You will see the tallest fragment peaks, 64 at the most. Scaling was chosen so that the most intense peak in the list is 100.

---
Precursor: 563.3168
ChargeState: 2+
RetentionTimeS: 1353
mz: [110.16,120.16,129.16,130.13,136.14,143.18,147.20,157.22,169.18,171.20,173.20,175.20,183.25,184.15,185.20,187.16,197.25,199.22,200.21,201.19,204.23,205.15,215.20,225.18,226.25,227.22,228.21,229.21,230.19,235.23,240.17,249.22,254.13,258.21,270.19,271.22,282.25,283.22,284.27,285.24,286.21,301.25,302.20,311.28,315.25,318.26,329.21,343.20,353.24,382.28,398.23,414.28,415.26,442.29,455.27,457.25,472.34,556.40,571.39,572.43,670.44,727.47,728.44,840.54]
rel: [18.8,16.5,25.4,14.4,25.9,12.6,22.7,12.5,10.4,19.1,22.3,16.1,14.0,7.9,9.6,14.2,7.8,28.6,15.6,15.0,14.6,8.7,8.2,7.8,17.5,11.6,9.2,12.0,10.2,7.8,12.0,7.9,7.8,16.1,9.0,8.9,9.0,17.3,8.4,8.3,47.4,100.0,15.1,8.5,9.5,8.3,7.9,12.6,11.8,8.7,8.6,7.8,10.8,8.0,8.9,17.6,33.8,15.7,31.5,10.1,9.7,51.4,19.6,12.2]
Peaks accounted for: y1 147.20, y2 204.23, y3 301.25, y4 415.26, y5 472.34, y6 571.39, y7 670.44, y8 727.47, y9 840.54, b2 173.20, b3 286.21, y1-H2O 129.16, y2-NH3 187.16, y3-H2O 283.22, y4-NH3 398.23, y5-NH3 455.27, a3 258.21, y6 M+1 572.43, y8 M+1 728.44
First choice: GDIIGVVGNPGK [secure, 99%]
Modified residues: none; Intensity explained: 47%; Cleavages seen: 10 of 11; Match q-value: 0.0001; From protein: Lysine--tRNA ligase (551538, A0A7M7GVV0); Protein's organism: Apis mellifera; Order taken from the database: G1-D2

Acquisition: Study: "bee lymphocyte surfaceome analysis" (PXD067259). This one is from Apis mellifera. Conditions of this sample: material: hemocytes; extract: cell-surface tryptic shaving peptides. Protein digestion was performed with trypsin. How were the spectra acquired? On Orbitrap Exploris 240, using HCD. The fragment scans are low resolution (about ±0.5 m/z).